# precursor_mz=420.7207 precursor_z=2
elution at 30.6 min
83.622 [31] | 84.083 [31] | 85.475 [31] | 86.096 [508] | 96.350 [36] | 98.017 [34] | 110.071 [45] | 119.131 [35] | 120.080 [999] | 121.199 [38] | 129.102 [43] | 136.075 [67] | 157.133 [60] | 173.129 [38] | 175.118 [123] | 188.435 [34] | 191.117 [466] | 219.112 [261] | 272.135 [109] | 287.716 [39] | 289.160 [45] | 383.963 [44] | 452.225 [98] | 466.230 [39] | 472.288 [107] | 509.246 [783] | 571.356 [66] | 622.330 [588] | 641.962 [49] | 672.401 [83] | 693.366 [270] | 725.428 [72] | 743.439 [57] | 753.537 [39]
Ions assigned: 175.118 is y1 +R | 289.160 is y2 +N | 452.225 is y3 +Y | 509.246 is y4 +G | 622.330 is y5 +I | 693.366 is y6 +A | 219.112 is b2 +FA | 272.135 is y2-NH3 | 191.117 is a2 | 86.096 is imm(L/I) | 120.080 is imm(F) | 136.075 is imm(Y)
Possible peptides: {"FAIGYNR": "secure"}
Mods: none; Formula: C39H57N11O10; Theoretical neutral mass: 839.4290 Da; Mass error: -2.5 ppm; Intensity explained: 80%; Cleavages seen: 6 of 6; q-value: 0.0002; Observed mass: 839.427 Da; Stretches of unproven order: none

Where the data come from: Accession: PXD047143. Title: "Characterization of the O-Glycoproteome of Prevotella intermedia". The biological source of the sample is Prevotella intermedia ATCC 25611 = DSM 20706. Conditions of this sample: strain: ATCC 25611. The enzyme used for digestion was trypsin. Mass spectrometer: Orbitrap Fusion Lumos.